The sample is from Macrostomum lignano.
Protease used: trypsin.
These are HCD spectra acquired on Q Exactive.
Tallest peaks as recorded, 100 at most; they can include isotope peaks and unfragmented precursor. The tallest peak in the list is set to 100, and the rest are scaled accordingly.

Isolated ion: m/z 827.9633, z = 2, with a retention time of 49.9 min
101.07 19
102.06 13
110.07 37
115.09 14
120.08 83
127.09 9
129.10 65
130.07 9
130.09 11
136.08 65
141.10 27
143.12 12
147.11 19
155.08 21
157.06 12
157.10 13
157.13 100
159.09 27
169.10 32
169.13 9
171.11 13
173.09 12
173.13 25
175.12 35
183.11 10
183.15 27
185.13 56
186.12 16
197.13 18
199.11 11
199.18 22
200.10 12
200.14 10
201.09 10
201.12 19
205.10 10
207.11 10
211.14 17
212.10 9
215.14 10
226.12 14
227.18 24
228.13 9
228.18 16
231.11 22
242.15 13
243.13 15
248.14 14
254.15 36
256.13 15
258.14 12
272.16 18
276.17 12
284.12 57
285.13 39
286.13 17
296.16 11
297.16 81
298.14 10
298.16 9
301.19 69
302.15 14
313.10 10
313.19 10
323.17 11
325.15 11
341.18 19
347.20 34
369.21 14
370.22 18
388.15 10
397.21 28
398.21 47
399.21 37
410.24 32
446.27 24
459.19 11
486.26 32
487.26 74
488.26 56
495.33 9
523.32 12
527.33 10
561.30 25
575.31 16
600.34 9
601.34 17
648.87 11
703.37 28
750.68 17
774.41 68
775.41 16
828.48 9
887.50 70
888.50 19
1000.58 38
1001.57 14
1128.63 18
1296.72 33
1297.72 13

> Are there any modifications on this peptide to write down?
No, none.

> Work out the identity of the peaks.
175.12 y1 | 276.17 y2 | 347.20 y3 | 446.27 y4 | 575.31 y5 | 703.37 y6 | 774.41 y7 | 887.50 y8 | 1000.58 y9 | 1128.63 y10 | 600.34 y11++ | 1296.72 y12 | 648.87 y12++ | 185.13 b2 | 272.16 b3 | 254.15 b3-H2O | 341.18 b4-H2O | 157.13 a2 | 256.13 SPA internal | 297.16 PAQ internal | 313.19 AQL internal | 410.24 PAQL internal | 523.32 PAQLL internal | 101.07 immonium Q | 102.06 immonium E | 298.16 PAQ internal isotope | 775.41 y7 isotope | 888.50 y8 isotope | 1297.72 y12 isotope

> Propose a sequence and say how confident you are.
ALSSPAQLLAQEVATR
Probability: 99%

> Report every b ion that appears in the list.
b2 and b3.

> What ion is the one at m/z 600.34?
Identity of m/z 600.34: y11++ - the last 11 residues (AQLLAQEVATR), charge 2+.

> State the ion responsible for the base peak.
At m/z 157.13 the ion is a2, which denotes the first 2 residues (AL), charge 1+, minus CO.

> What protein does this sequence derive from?
Cytosolic Fe-S cluster assembly factor NUBP2 homolog (A0A1I8J2N3), residues 528 to 543; number of other genes with the same peptide: 4.